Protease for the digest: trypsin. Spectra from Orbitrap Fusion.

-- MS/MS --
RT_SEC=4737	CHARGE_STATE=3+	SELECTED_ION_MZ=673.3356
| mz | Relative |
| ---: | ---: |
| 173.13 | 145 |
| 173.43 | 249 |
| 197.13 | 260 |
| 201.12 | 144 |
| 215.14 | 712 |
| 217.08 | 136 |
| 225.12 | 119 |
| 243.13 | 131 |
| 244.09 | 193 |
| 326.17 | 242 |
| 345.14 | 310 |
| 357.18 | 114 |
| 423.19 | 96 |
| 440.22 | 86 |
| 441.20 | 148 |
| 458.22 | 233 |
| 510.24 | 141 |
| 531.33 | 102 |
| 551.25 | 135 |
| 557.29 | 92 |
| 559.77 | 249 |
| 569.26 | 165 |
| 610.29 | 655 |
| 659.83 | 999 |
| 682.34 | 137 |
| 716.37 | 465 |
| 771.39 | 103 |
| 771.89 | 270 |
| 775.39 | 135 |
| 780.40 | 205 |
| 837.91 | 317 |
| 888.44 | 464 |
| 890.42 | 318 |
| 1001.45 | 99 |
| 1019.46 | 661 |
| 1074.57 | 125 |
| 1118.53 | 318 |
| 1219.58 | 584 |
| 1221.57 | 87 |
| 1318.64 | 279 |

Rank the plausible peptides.
- ELTDQIVTVEDDEGKQAK (high, 99%)

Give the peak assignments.
| m/z | ion |
|---|---|
| 201.12 | y2-NH3 |
| 215.14 | a2 |
| 217.08 | int TD |
| 225.12 | b2-H2O |
| 243.13 | b2 |
| 244.09 | int DQ |
| 326.17 | b3-H2O |
| 345.14 | int TDQ |
| 357.18 | int DQI |
| 441.20 | b4-H2O |
| 458.22 | int LTDQ |
| 510.24 | y9++ |
| 531.33 | y5 |
| 559.77 | y10++ |
| 569.26 | b5-H2O |
| 610.29 | y11++ |
| 659.83 | y12++ |
| 682.34 | b6-H2O |
| 716.37 | y13++ |
| 771.39 | y14-H2O++ |
| 771.89 | y14-NH3++ |
| 775.39 | y7 |
| 780.40 | y14++ |
| 837.91 | y15++ |
| 888.44 | y16++ |
| 890.42 | y8 |
| 1001.45 | y9-H2O |
| 1019.46 | y9 |
| 1118.53 | y10 |
| 1219.58 | y11 |
| 1318.64 | y12 |

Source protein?
DUF2611 domain-containing protein (CLOSTASPAR_06428, C0DAX3, [Clostridium] asparagiforme), residues 69 to 86.

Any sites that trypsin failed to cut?
It contains 1, located after K15.

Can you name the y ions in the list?
y5, y7, y8, y9, y10, y11, y12, y13, y14, y15 and y16.